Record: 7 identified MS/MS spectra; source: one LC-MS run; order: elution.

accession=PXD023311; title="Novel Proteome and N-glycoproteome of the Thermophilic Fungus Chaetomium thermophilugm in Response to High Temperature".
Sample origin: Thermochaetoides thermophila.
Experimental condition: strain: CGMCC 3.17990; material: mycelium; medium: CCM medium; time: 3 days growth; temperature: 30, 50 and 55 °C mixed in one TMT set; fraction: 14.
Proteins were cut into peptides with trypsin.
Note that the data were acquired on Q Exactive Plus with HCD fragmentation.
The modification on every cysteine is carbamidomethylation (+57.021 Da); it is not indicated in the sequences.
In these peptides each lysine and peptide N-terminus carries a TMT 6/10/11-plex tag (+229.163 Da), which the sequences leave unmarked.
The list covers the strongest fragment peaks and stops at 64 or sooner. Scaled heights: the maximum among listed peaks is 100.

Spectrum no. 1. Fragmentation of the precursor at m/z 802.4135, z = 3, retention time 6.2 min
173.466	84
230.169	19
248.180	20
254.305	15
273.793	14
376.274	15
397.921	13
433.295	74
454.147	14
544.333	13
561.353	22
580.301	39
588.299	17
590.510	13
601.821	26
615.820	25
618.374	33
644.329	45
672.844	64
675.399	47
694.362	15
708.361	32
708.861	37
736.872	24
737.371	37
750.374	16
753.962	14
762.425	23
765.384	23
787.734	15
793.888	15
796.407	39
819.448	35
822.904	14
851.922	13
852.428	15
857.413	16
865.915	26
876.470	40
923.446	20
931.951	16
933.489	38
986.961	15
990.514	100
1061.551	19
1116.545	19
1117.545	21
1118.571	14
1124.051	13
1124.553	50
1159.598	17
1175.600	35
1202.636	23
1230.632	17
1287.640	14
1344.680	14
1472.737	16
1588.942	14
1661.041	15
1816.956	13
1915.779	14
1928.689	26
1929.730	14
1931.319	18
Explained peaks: 230.17 -> tag ion | 376.27 -> y1 | 433.30 -> y2 | 544.33 -> b3 | 561.35 -> y3 | 580.30 -> b12^2+ | 588.30 -> y13^2+ | 615.82 -> b13^2+ | 618.37 -> y4 | 644.33 -> b14^2+ | 672.84 -> b15^2+ | 675.40 -> y5 | 708.36 -> b16^2+ | 708.86 -> b16^2+ isotope | 736.87 -> b17^2+ | 737.37 -> b17^2+ isotope | 762.43 -> y6 | 765.38 -> b18^2+ | 793.89 -> b19^2+ | 796.41 -> prec-H2O^3+ | 819.45 -> y7 | 857.41 -> b21-NH3^2+ | 865.92 -> b21^2+ | 876.47 -> y8 | 933.49 -> y9 | 986.96 -> b24^2+ | 990.51 -> y10 | 1061.55 -> y11 | 1118.57 -> y12 | 1159.60 -> b12 | 1175.60 -> y13 | 1202.64 -> a13 | 1230.63 -> b13 | 1287.64 -> b14 | 1344.68 -> b15 | 1472.74 -> b17
Candidates: {"RGTGAGTTGGGGAGGAGGGGSGGQGK": "99%"}

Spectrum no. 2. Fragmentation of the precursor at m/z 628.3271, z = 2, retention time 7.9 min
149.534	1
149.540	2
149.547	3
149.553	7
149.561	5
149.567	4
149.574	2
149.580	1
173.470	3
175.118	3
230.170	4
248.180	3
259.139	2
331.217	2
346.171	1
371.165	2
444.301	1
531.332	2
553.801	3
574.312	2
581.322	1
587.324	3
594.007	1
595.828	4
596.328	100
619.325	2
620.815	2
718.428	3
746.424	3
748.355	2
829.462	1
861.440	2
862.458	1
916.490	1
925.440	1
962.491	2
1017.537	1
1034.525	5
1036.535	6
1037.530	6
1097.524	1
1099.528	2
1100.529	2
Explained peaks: 175.12 -> y1 | 230.17 -> tag ion | 259.14 -> y2-NH3 | 331.22 -> b1 | 346.17 -> y3-NH3 | 444.30 -> b2 | 531.33 -> b3 | 596.33 -> prec-CH4SO^2+ | 619.33 -> prec-H2O^2+ | 718.43 -> a5 | 746.42 -> b5 | 748.36 -> y7-CH4SO | 829.46 -> b6-CH4SO | 861.44 -> y8-CH4SO | 916.49 -> b7-CH4SO | 925.44 -> y8 | 1017.54 -> b8-CH4SO
Candidates: {"TLSSQM[Oxidation]STR": "90%"}

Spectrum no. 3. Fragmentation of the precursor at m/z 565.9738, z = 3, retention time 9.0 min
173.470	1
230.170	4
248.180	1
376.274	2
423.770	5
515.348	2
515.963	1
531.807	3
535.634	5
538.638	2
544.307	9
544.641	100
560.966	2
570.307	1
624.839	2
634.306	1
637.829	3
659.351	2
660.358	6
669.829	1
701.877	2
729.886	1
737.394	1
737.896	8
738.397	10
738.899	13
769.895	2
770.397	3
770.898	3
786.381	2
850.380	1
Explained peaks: 230.17 -> tag ion | 376.27 -> y1 | 423.77 -> y5^2+ | 515.35 -> y2-NH3 | 531.81 -> y7^2+ | 544.64 -> prec-CH4SO^3+ | 570.31 -> b4-CH4SO | 624.84 -> y9^2+ | 634.31 -> b4 | 660.36 -> y10^2+ | 786.38 -> b6-CH4SO | 850.38 -> b6
Candidates: {"M[Oxidation]AGESESNLRK": "90%"}

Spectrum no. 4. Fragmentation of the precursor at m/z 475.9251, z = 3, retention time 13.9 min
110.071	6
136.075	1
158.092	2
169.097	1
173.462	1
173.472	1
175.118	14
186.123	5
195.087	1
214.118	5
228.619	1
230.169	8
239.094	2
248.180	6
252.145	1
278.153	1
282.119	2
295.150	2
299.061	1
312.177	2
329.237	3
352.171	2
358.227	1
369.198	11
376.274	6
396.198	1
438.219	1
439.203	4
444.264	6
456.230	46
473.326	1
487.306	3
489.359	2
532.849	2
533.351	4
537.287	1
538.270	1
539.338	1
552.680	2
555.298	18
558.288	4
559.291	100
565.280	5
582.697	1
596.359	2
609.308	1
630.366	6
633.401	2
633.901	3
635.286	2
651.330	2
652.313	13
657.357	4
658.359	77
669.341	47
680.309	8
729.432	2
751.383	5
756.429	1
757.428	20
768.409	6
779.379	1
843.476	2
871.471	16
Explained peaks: 110.07 -> imm. H | 158.09 -> y1-NH3 | 175.12 -> y1 | 186.12 -> int(VN-CO) | 195.09 -> int(GH) | 214.12 -> int(VN) | 228.62 -> y4^2+ | 230.17 -> tag ion | 278.15 -> y5^2+ | 282.12 -> int(SGH) | 295.15 -> y2-NH3 | 312.18 -> y2 | 329.24 -> b1 | 352.17 -> y3-NH3 | 369.20 -> y3 | 438.22 -> y4-H2O | 439.20 -> y4-NH3 | 444.26 -> b2 | 456.23 -> y4 | 537.29 -> y5-H2O | 538.27 -> y5-NH3 | 555.30 -> y5 | 559.29 -> b3 | 630.37 -> a4 | 651.33 -> y6-H2O | 652.31 -> y6-NH3 | 658.36 -> b4 | 669.34 -> y6 | 729.43 -> a5 | 751.38 -> y7-NH3 | 757.43 -> b5 | 768.41 -> y7 | 843.48 -> a6 | 871.47 -> b6
Candidates: {"VDDVVNVSGHR": "99%"}

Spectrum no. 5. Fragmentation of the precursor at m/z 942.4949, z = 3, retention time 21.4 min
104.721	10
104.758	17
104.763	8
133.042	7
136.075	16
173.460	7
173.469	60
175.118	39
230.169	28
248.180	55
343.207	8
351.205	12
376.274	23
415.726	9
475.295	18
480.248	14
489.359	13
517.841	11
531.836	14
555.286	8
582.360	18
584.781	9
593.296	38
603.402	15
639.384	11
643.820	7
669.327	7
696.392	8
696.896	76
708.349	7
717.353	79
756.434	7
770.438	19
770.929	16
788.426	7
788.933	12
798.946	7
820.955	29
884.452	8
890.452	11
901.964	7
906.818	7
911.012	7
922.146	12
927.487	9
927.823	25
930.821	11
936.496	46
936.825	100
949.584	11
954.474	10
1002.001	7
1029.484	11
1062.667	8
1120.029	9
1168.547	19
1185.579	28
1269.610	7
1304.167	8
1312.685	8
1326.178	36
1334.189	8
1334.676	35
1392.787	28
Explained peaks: 175.12 -> y1 | 230.17 -> tag ion | 351.21 -> y5^2+ | 415.73 -> y6^2+ | 475.30 -> b4^2+ | 480.25 -> y7^2+ | 531.84 -> b5^2+ | 582.36 -> b6^2+ | 584.78 -> y9-NH3^2+ | 593.30 -> y9^2+ | 639.38 -> b7^2+ | 643.82 -> y10^2+ | 696.90 -> b8^2+ | 708.35 -> y11-H2O^2+ | 717.35 -> y11^2+ | 770.44 -> b9^2+ | 820.96 -> b10^2+ | 936.50 -> prec-H2O^3+ | 936.83 -> prec-NH3^3+ | 949.58 -> b4 | 1062.67 -> b5 | 1120.03 -> y18^2+ | 1168.55 -> y9-NH3 | 1185.58 -> y9 | 1269.61 -> y10-NH3 | 1326.18 -> b18^2+ | 1392.79 -> b8
Candidates: {"KTFNITNDFTPEEEEQIRR": "99%"}

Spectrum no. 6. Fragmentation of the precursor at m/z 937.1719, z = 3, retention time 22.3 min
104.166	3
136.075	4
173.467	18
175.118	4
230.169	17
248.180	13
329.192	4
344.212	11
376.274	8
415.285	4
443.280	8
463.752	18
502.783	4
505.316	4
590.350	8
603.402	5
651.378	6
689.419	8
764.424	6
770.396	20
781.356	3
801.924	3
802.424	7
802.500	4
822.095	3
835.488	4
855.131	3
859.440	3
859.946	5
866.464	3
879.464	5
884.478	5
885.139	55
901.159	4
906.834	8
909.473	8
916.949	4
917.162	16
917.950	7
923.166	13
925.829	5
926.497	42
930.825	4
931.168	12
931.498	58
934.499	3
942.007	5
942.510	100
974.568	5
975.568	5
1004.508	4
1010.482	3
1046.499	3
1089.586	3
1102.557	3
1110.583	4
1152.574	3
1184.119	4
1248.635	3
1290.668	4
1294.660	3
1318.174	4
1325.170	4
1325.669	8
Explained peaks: 175.12 -> y1 | 230.17 -> tag ion | 329.19 -> y3 | 344.21 -> b1 | 415.29 -> a2 | 443.28 -> b2 | 463.75 -> y8^2+ | 590.35 -> b3 | 651.38 -> b10^2+ | 689.42 -> b4 | 764.42 -> b12^2+ | 802.50 -> b5 | 909.47 -> y8-NH3 | 926.50 -> y8 | 931.17 -> prec-H2O^3+ | 931.50 -> prec-NH3^3+ | 942.51 -> b15^2+ | 1004.51 -> y18^2+ | 1110.58 -> y20^2+ | 1184.12 -> y21^2+
Candidates: {"NVFVIGATNRPEQLDPALCRPGR": "90%"}

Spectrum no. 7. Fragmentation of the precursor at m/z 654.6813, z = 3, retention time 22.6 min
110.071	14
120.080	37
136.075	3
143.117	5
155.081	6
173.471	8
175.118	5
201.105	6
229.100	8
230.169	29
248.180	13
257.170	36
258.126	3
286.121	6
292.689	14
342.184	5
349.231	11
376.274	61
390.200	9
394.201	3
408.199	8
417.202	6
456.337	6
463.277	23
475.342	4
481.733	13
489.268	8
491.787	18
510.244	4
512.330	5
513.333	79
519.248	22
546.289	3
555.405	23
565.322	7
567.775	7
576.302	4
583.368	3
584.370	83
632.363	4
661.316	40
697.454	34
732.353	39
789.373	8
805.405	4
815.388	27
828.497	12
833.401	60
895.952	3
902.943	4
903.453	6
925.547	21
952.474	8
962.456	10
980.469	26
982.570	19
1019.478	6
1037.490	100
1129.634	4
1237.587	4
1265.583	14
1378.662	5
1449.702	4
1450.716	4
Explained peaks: 110.07 -> imm. H | 120.08 -> imm. F | 155.08 -> int(GP) | 201.11 -> int(PM-CO) | 229.10 -> int(PM) | 230.17 -> tag ion | 257.17 -> y2^2+ | 286.12 -> int(GPM) | 292.69 -> y3^2+ | 342.18 -> int(PML) | 349.23 -> y4^2+ | 376.27 -> y1 | 390.20 -> b1 | 463.28 -> y6^2+ | 489.27 -> b2 | 491.79 -> y7^2+ | 513.33 -> y2 | 546.29 -> b3 | 565.32 -> y8^2+ | 584.37 -> y3 | 661.32 -> b4 | 697.45 -> y4 | 732.35 -> b5 | 805.41 -> a6 | 815.39 -> b6-H2O | 828.50 -> y5 | 833.40 -> b6 | 925.55 -> y6 | 952.47 -> a7 | 962.46 -> b7-H2O | 980.47 -> b7 | 982.57 -> y7 | 1019.48 -> b8-H2O | 1037.49 -> b8 | 1129.63 -> y8 | 1237.59 -> a10 | 1265.58 -> b10 | 1378.66 -> b11 | 1449.70 -> b12 | 1450.72 -> b12 isotope
Candidates: {"CVGDATFGPMLAHK": "99%"}